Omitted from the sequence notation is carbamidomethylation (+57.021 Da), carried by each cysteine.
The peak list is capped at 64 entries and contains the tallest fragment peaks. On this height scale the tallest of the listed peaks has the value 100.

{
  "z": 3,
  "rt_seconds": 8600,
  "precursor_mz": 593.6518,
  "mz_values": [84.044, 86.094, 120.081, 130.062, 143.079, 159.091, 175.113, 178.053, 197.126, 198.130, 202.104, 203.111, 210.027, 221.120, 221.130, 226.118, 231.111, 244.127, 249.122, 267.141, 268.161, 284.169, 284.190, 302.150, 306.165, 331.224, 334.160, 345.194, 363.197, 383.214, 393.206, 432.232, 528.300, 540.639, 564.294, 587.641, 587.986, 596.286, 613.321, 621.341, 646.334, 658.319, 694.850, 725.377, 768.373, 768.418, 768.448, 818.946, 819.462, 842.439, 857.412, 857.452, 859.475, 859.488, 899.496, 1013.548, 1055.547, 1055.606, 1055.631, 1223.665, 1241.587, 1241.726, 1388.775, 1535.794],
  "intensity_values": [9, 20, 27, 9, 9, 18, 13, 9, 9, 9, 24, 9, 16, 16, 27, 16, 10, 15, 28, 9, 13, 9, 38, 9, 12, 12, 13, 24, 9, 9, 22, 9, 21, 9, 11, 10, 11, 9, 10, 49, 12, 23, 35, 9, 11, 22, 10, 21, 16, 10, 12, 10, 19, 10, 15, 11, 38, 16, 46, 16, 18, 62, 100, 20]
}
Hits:
- AATFFWPVAISQERR: 0.99
Modifications: none
Chemical formula: C83H123N23O21
Monoisotopic mass: 1777.9264 Da
Error: +4.0 ppm
Matched intensity: 55%
Cleavages seen: 8 of 14
Precursor neutral mass: 1777.934 Da
Order not fixed by the main ion series: P7-V8, A9-E13
Peaks accounted for:
immonium E-H2O	84.04
immonium L/I	86.09
immonium F	120.08
b_2	143.08
immonium W	159.09
y_1	175.11
int PV	197.13
int TF-CO	221.13
b_3-H2O	226.12
int TF-H2O	231.11
b_3	244.13
int TF	249.12
int PVA	268.16
int FW-CO	306.17
y_2	331.22
int FW	334.16
int WPV	383.21
y_9(2+)	528.30
p-H2O(3+)	587.64
p-NH3(3+)	587.99
y_10(2+)	621.34
y_5-NH3	658.32
y_11(2+)	694.85
y_12(2+)	768.42
y_13(2+)	818.95
y_13(2+) isotope	819.46
y_7-NH3	842.44
y_7	859.48
y_9	1055.61
y_10-H2O	1223.67
y_11	1388.78
y_12	1535.79

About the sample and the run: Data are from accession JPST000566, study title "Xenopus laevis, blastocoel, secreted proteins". The biological source of the sample is Xenopus laevis. Cleavage enzyme: trypsin.